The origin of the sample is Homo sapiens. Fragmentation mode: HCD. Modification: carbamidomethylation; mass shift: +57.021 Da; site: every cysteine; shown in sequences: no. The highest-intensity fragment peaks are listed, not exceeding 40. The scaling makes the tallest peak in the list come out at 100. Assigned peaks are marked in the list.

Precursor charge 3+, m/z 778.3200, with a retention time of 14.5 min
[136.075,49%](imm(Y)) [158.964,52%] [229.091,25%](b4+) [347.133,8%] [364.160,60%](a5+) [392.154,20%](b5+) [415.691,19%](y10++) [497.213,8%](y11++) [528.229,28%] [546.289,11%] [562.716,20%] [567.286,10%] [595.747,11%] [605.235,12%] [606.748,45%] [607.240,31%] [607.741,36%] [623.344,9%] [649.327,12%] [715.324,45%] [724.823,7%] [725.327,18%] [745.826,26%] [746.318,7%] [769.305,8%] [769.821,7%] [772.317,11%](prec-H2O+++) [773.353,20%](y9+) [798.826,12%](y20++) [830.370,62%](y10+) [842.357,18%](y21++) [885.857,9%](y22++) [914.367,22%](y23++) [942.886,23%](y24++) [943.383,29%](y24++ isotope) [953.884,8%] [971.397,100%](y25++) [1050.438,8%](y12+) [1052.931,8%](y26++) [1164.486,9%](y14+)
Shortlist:
* GGGGYGGGSSGGGSSSGGGYGGGSSSGGHK: fairly high
Modifications: none
Theoretical neutral mass: 2331.9337 Da
Error: +1.9 ppm
Share of listed intensity explained: 56%
Backbone bonds with an ion: 12 of 29
Species: Homo sapiens
Residues whose order the peaks leave open: G11-S16, G22-K30